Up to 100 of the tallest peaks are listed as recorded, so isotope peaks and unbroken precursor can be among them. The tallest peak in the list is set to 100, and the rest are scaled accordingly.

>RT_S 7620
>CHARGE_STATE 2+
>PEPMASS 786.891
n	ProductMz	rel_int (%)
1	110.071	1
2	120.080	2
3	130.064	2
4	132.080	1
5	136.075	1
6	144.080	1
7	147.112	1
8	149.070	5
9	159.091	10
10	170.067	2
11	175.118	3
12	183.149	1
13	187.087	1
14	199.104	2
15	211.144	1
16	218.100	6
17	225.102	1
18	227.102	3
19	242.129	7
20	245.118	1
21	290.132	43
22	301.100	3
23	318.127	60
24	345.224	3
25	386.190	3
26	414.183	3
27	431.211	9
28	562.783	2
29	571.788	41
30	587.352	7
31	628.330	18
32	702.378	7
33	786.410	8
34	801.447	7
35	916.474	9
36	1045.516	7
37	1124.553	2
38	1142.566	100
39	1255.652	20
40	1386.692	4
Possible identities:
#1 WMLPEDVDLEAVR [99%]
Modified residues: none
Chemical formula: C70H109N17O22S
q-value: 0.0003
Species: Heligmosomoides polygyrus
Precursor neutral mass: 1571.767 Da
Residues whose order the peaks leave open: L9-E10, A11-V12
Matched peaks: 175.118 -> y1 | 345.224 -> y3 | 587.352 -> y5 | 702.378 -> y6 | 801.447 -> y7 | 916.474 -> y8 | 1045.516 -> y9 | 1142.566 -> y10 | 571.788 -> y10²⁺ | 1255.652 -> y11 | 628.330 -> y11²⁺ | 1386.692 -> y12 | 318.127 -> b2 | 431.211 -> b3 | 1124.553 -> y10-H2O | 562.783 -> y10-H2O²⁺ | 290.132 -> a2 | 183.149 -> int. LP-CO | 211.144 -> int. LP | 227.102 -> int. PE | 159.091 -> imm W

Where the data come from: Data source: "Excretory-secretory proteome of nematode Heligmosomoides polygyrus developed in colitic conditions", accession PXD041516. Species sampled: Heligmosomoides polygyrus bakeri. The sample: material: excretory-secretory products; time: L4 stage (6 days post infection). enzyme=trypsin. The instrument in this experiment was LTQ Orbitrap Elite.